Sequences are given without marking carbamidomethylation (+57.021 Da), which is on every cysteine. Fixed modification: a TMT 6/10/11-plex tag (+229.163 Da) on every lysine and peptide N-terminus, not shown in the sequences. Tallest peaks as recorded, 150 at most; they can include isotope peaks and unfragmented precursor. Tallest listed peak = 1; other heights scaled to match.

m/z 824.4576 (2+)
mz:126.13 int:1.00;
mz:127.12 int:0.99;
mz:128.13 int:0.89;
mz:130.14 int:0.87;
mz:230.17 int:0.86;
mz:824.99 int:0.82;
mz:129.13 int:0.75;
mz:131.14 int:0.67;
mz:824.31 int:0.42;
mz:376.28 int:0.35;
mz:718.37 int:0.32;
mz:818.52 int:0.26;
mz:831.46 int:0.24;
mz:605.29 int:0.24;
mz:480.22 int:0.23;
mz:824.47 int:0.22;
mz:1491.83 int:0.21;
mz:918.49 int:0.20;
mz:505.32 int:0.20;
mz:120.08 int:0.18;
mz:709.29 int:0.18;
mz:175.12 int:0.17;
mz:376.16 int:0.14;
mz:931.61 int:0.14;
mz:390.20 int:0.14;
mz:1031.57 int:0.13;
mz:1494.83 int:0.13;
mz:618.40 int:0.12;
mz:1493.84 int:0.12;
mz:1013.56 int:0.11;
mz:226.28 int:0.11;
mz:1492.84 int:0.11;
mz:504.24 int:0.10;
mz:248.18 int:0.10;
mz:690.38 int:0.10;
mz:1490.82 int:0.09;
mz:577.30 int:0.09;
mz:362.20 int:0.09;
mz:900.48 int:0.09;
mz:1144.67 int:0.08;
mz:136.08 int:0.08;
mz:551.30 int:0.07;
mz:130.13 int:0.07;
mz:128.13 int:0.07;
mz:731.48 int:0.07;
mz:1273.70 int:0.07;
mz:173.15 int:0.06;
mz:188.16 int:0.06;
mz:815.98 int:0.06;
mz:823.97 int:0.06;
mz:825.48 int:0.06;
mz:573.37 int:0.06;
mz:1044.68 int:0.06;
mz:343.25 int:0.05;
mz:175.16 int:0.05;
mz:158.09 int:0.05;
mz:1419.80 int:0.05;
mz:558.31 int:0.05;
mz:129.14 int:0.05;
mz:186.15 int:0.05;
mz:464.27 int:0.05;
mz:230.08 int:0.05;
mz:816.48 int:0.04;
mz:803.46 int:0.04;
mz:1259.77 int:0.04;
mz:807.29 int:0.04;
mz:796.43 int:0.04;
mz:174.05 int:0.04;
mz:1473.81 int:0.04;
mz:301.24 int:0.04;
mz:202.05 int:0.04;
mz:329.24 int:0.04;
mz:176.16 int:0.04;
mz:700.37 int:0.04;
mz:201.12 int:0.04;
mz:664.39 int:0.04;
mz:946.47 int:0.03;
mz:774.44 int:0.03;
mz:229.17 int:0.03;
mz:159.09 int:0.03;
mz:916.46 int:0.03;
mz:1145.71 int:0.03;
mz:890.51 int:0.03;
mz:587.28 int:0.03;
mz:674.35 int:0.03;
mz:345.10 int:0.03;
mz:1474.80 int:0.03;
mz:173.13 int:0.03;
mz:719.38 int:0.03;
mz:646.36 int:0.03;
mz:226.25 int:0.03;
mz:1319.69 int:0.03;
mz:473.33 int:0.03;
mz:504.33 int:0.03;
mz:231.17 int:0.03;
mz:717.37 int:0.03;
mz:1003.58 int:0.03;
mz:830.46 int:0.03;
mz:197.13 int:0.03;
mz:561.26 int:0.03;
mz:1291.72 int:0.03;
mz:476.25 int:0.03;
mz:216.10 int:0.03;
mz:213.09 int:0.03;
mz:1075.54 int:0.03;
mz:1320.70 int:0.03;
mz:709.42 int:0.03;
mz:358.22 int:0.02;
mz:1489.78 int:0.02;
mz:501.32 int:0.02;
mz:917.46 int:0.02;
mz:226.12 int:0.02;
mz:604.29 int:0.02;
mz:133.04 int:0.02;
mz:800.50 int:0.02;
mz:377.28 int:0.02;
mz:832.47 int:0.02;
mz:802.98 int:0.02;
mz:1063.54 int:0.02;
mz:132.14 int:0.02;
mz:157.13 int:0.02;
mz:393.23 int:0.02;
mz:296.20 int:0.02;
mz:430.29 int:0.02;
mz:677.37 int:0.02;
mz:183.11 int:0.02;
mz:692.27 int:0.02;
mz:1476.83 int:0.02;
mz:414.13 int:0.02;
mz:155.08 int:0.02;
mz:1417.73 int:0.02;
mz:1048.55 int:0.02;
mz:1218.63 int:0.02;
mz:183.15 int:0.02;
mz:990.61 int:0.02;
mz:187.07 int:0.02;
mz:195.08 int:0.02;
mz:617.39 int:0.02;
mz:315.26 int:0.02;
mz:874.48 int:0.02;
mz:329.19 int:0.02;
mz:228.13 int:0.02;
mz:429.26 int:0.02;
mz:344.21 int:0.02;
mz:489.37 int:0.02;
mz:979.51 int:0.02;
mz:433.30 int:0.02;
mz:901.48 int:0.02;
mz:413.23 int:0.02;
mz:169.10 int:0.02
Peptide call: VTALCWDTAILR
Conf.: good
Formula: C71[13C]4H123N18[15N]O20S
Theoretical neutral mass: 1646.9017 Da
Precursor error: -0.6 ppm
Cleavages seen: 6 of 11
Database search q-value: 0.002
Source protein: BLOC-2 complex member HPS5 (HPS5, Q9UPZ3)
Location: 126-137
Observed mass: 1646.901 Da
Fragment assignments:
| m/z | ion |
|---|---|
| 175.12 | y1 |
| 573.37 | y5 |
| 874.48 | y7 |
| 1218.63 | y10 |
| 1319.69 | y11 |
| 329.24 | b1 |
| 430.29 | b2 |
| 501.32 | b3 |
| 774.44 | b5 |
| 1075.54 | b7 |
| 1473.81 | b11 |
| 158.09 | y1-NH3 |
| 301.24 | a1 |
| 473.33 | a3 |
| 133.04 | C(cam) immonium |
| 159.09 | W immonium |
| 230.17 | intact tag |
| 126.13 | reporter ion |
| 127.12 | reporter ion |
| 128.13 | reporter ion |
| 128.13 | reporter ion |
| 129.13 | reporter ion |
| 129.14 | reporter ion |
| 130.13 | reporter ion |
| 130.14 | reporter ion |
| 131.14 | reporter ion |
| 132.14 | reporter ion M+1 |
| 231.17 | intact tag M+1 |
| 1320.70 | y11 M+1 |

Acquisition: Sample: Homo sapiens. Experimental condition: strain: SaOS-2; material: osteosarcoma cells; tmt mix: MST4 overexpression and empty vector control, three replicates each. Proteolysis: trypsin. These are HCD spectra acquired on Orbitrap Fusion.